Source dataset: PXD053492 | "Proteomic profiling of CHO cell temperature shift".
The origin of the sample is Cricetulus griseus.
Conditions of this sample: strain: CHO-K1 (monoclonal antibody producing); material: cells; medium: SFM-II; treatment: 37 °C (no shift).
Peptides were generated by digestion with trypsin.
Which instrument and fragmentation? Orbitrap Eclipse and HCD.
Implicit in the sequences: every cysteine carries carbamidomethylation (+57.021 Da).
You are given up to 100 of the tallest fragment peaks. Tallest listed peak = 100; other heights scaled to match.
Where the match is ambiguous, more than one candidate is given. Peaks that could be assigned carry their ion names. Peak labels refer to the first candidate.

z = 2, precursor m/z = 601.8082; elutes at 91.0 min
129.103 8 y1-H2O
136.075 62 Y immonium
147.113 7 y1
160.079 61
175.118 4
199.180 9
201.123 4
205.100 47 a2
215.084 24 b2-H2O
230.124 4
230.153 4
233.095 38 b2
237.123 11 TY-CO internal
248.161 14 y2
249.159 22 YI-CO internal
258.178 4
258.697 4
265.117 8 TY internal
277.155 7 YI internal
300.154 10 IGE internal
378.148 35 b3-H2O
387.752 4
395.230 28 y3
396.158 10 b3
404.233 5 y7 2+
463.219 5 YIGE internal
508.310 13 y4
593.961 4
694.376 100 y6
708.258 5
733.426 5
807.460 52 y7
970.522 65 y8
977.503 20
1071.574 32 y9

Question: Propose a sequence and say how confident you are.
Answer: MTYIGEIFTK
Chance of being right: 0.99

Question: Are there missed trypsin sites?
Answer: None were missed.

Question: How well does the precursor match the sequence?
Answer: m/z (calc) = 601.8099; error = -2.9 ppm.